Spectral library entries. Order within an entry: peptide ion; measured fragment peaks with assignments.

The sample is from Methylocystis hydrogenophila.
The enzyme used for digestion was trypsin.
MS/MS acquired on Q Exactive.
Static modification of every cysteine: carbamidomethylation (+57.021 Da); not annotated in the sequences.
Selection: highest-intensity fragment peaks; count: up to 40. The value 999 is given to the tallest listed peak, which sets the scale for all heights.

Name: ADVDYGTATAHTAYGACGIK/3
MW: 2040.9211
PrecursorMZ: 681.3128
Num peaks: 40
141.068 87
159.079 81 a2+
187.071 140 b2+
187.111 72
212.103 201
215.103 77
251.102 52
274.103 116
286.140 61 b3+
311.171 258
325.187 185
396.260 186
401.167 86 b4+
424.255 192
469.747 419
539.259 67 y10++
605.309 57 y6+
624.830 292
657.287 84
660.822 57 y13++
711.346 65 y14++
730.851 81 y15-H2O++
739.857 233 y15++
768.367 66 y7+
812.382 64 y16-H2O++
821.390 226 y16++
839.409 86 y8+
841.434 141
869.897 80 y17-H2O++
878.902 243 y17++
928.432 58 y18++
938.487 999
940.467 215
941.456 64
976.367 72
1037.557 52
1077.513 127 y10+
1148.552 70 y11+
1151.597 99
1249.601 63 y12+
Estimated probability: 0.99

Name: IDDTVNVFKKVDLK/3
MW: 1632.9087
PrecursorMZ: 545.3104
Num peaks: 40
120.081 346 imm(F)
129.102 453 y1-H2O+
130.065 269
130.086 205 y1-NH3+
131.118 163
136.076 230
143.118 180
147.113 402 y1+
171.113 341
175.119 227
181.097 162
183.113 188
187.144 186
199.108 221
201.087 164
201.124 463 a2+
229.118 291 b2+
242.150 179
260.197 591 y2+
274.123 140
332.108 186 internal-DDT
503.261 124
602.388 198 y5+
626.329 329
640.304 220
645.892 184 y11++
649.365 142
703.408 443 y12++
716.393 189
751.917 158 y13-H2O++
752.411 176 y13-NH3++
760.920 999 y13++
775.432 202
815.462 206
819.476 160
877.552 289 y7+
890.513 322
991.559 200
1090.662 272 y9+
1261.640 139
Estimated probability: 0.99

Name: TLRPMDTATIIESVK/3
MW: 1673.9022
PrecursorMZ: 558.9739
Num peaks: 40
120.081 442
129.102 112 y1-H2O+
130.086 84 y1-NH3+
147.113 201 y1+
187.144 604 a2+
201.123 126
215.139 220 b2+
229.119 182
243.134 80 internal-IE
249.123 90
277.118 109
306.179 196
312.154 78
333.213 256 y3+
371.240 197 b3+
376.186 96
385.255 79
399.203 140 b7-H2O++
408.208 182 b7++
444.243 88 y4-H2O+
462.256 324 y4+
485.245 121 b9-H2O++
494.250 83 b9++
527.789 262
552.969 83 precursor-H2O+++
575.340 999 y5+
599.332 90 b5+
611.351 888
688.424 421 y6+
714.360 553 b6+
740.394 154
789.472 585 y7+
797.396 254 b7-H2O+
815.408 419 b7+
858.450 131 a8+
860.511 110 y8+
886.444 337 b8+
969.482 214 b9-H2O+
987.492 172 b9+
1002.484 140
Estimated probability: 0.99

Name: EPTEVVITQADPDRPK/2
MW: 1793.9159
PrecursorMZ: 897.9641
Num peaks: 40
199.108 77 a2+
213.087 45 internal-DP
231.098 213 internal-TE
244.166 89 y2+
310.139 108 b3-H2O+
328.151 69 b3+
330.166 92 internal-TEV
359.192 49
400.267 199 y3+
411.186 90
421.172 110
427.218 82 internal-PTEV
439.182 436 b4-H2O+
457.191 114 b4+
510.255 132
520.240 45
526.286 72 internal-PTEVV
528.265 80 a5+
538.251 515 b5-H2O+
556.261 245 b5+
609.323 44
612.346 999 y5+
620.337 47 y11++
637.319 334 b6-H2O+
655.329 251 b6+
727.373 151 y6+
750.402 77 b7-H2O+
768.414 91 b7+
798.409 184 y7+
833.443 123 y15++
851.448 63 b8-H2O+
888.959 542 precursor-H2O++
926.469 218 y8+
1027.516 690 y9+
1140.600 614 y10+
1183.581 52 b11+
1239.670 527 y11+
1338.737 160 y12+
1467.777 52 y13+
1568.835 49 y14+
Estimated probability: 0.99

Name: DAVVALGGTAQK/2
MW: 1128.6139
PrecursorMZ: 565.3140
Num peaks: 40
84.081 66 imm(K-NH3)
86.097 142 imm(L/I)
110.072 114
129.102 92 y1-H2O+
130.086 54 y1-NH3+
143.118 100 internal-AV-CO
147.113 128 y1+
159.077 264 a2+
169.098 60
171.113 115 internal-AV
171.149 120 internal-VV-CO
187.071 740 b2+
199.144 96 internal-VV
240.135 68
241.118 114
257.161 52 y2-H2O+
258.145 203 a3+
270.182 73 internal-AVV
275.172 84 y2+
282.182 70
285.136 87
286.140 999 b3+
346.209 89 y3+
353.218 68
357.176 164
385.209 227 b4+
395.264 57
447.254 62 y4+
452.286 55
456.245 165 b5+
466.299 58
470.262 63
488.260 52
491.281 60
504.278 151 y5+
561.300 657 y6+
674.383 483 y7+
745.420 890 y8+
843.487 78
844.488 817 y9+
Estimated probability: 0.99